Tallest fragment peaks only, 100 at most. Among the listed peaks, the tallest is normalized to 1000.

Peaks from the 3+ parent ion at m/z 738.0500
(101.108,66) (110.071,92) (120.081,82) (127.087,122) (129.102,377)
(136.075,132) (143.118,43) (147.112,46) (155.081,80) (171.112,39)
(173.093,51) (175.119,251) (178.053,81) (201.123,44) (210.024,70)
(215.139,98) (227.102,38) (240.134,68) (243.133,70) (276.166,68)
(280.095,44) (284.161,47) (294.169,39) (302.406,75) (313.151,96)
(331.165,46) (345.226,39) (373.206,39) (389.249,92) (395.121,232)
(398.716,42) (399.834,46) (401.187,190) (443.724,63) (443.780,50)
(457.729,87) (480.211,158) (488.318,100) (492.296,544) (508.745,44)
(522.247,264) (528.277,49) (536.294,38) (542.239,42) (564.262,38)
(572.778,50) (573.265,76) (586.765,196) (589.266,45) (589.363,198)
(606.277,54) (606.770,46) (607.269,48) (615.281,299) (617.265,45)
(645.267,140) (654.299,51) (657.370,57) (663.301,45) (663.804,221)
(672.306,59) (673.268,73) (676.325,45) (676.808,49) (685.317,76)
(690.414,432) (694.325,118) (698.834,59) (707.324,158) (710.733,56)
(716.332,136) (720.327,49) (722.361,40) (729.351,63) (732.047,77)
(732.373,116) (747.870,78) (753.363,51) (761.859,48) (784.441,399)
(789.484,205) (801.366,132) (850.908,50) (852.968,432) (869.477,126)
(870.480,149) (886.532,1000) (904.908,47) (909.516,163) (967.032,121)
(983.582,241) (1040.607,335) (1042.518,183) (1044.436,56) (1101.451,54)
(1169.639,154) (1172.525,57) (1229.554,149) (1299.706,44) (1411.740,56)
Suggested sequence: KC[Trioxidation]DLHRLEEGPPVTTVLTR - fairly confident, 90%
Modifications: trioxidation on C2; Chemical formula: C93H158N28O32S; Monoisotopic mass: 2211.1318 Da; Precursor mass error: -1.6 ppm; Bonds covered: 18 of 18
Ion assignments: y1 = 175.119 | y2 = 276.166 | y3 = 389.249 | y4 = 488.318 | y5 = 589.363 | y6 = 690.414 | y7 = 789.484 | y8 = 886.532 | y9 = 983.582 | y9 2+ = 492.296 | y10 = 1040.607 | y11 = 1169.639 | y14 2+ = 784.441 | y15 2+ = 852.968 | y16 2+ = 909.516 | y17 2+ = 967.032 | y18 2+ = 1042.518 | b2 = 280.095 | b3 = 395.121 | b5 = 645.267 | b6 = 801.366 | b6 2+ = 401.187 | b7 2+ = 457.729 | b8 2+ = 522.247 | b9 = 1172.525 | b9 2+ = 586.765 | b10 = 1229.554 | b10 2+ = 615.281 | b11 2+ = 663.804 | b13 2+ = 761.859 | b10-H2O 2+ = 606.277 | b10-NH3 2+ = 606.770 | b13-NH3 2+ = 753.363 | a1 = 101.108 | a5 = 617.265 | precursor-H2O 3+ = 732.047 | precursor-NH3 3+ = 732.373 | int. GP-CO = 127.087 | int. GP = 155.081 | int. VT = 201.123 | int. LT = 215.139 | int. LE = 243.133 | int. HR = 294.169 | int. RLEE = 528.277 | int. HRLE = 536.294 | immonium H = 110.071 | b10-NH3 2+ isotope = 607.269

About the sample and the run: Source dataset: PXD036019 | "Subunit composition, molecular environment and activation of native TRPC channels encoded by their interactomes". Organisms in this study: Mus musculus and Rattus norvegicus. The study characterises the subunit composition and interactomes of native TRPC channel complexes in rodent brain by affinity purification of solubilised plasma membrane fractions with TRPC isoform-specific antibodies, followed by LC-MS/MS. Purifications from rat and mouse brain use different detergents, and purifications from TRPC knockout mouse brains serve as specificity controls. Conditions of this sample: material: brain plasma membrane-enriched fraction; genotype: TRPC1 knockout; treatment: affinity purification with anti-TRPC1 antibodies (1A+1B); extract: solubilised in ComplexioLyte CL-91. The proteins were cleaved with trypsin.